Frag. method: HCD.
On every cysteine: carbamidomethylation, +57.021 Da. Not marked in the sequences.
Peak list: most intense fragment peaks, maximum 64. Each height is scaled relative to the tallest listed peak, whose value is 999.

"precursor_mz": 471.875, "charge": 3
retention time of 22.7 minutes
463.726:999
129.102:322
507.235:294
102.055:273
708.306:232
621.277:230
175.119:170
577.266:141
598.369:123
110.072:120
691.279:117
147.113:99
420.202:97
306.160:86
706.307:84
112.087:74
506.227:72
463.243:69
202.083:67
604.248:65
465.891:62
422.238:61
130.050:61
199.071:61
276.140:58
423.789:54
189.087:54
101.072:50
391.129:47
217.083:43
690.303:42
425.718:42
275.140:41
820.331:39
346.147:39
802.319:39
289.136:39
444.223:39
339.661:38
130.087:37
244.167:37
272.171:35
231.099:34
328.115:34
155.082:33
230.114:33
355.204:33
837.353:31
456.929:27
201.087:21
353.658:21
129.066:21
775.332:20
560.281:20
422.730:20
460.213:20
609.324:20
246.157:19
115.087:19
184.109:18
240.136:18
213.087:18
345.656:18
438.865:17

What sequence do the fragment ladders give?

The precursor sits at m/z 471.875 with charge 3+, so the neutral mass is 1412.603 Da.

y ions read from the C-terminal end; the starting point is water plus a proton (19.018):
y1 175.119: +156.101 = R
y2 306.160: +131.041 = M
y3 420.202: +114.042 = N
y4 507.235: +87.033 = S
y5 621.277: +114.042 = N
y6 708.306: +87.029 = S
y7 837.353: +129.047 = E
The gap from the last y ion to the whole peptide (MH+) is 576.26, which corresponds to a gap of unknown composition

b ladder, starting at 1.007 for a proton, read from the N-terminus:
b2 276.140: +275.133 = tentatively F + Q, or K + M(+15.99), order unknown
b4 506.227: +230.087 = tentatively E + T, order unknown
b5 577.266: +71.039 = A
b6 706.307: +129.041 = E

Partial sequence: (275.133 Da)(230.087 Da)AESNSNMR.

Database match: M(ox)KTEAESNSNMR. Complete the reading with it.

M(ox)K accounts for the 275.133 gap (calc. 275.130).
TE accounts for the 230.087 gap (calc. 230.090).
Peptide mass: 1412.602 Da (calculated).

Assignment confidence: 99%
Marked peaks: immonium E 102.055, immonium R-NH3 112.087, y1 175.119, b2 276.140, b5²⁺ 289.136, y2 306.160, y6-H2O²⁺ 345.656, y6-NH3²⁺ 346.147, b6²⁺ 353.658, y3 420.202, b4 506.227, y4 507.235, b5 577.266, y5-NH3 604.248, y5 621.277, y6-H2O 690.303, y6-NH3 691.279, b6 706.307, y6 708.306, b7-H2O 775.332, y7-NH3 820.331, y7 837.353